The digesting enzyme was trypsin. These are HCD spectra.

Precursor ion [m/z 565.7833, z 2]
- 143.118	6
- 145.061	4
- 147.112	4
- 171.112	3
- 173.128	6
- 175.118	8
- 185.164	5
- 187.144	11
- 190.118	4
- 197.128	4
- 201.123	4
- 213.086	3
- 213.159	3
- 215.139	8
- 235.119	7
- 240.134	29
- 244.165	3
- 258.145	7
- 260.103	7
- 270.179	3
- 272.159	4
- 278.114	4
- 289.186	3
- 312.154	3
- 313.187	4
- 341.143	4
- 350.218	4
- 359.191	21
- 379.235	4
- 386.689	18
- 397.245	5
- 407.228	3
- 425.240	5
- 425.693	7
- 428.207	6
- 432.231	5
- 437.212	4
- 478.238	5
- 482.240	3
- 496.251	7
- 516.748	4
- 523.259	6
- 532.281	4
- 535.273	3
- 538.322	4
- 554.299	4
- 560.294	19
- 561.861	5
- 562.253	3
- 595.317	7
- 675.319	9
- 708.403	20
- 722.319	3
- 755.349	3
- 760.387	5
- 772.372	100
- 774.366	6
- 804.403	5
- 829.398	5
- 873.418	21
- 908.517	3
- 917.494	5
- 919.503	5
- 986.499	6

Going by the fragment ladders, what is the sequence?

The precursor has m/z 565.7833 and charge 2+, which gives a neutral mass of 1129.552 Da.

y ladder as read from the C-terminus, with water plus a proton (19.018) as the base:
y1 175.118: +156.100 = R
y3 432.231: +257.113 = a gap (could be A + W, or E + Q, in either order)
y4 560.294: +128.063 = Q
y5 675.319: +115.025 = D
y6 772.372: +97.053 = P
y7 873.418: +101.046 = T
y8 986.499: +113.081 = L/I
Gap from the last y ion to MH+: 144.06 = a gap (could be G + S, in either order)

Beginning at a proton (1.007), read the b ions from the N-terminus:
b 145.061: +144.054 = a gap (could be G + S, in either order)
b 258.145: +113.084 = L/I
b 359.191: +101.046 = T

Reading, N- to C-terminus: <gap 144.054>LTPDQ<gap 257.113>R (unresolved stretches are given as masses). L stands for leucine or isoleucine, which have the same mass.

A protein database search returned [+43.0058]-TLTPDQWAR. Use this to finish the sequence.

[+43.0058]-T weighs 144.053, for the gap of 144.054.
WA weighs 257.116, for the gap of 257.113.
Whole peptide: calculated 1129.552 Da, measured 1129.552.

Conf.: secure, 99%
Matched peaks: [(772.37, "y6"), (240.13, "b2-H2O"), (873.42, "y7"), (359.19, "b3"), (560.29, "y4"), (386.69, "y6 2+"), (187.14, "LT-CO internal"), (675.32, "y5"), (175.12, "y1"), (215.14, "LT internal"), (258.15, "b2"), (986.50, "y8"), (428.21, "y7-H2O 2+"), (432.23, "y3"), (197.13, "LT-H2O internal"), (437.21, "y7 2+"), (341.14, "PDQ internal"), (145.06, "b1"), (755.35, "y6-NH3"), (213.09, "PD internal")]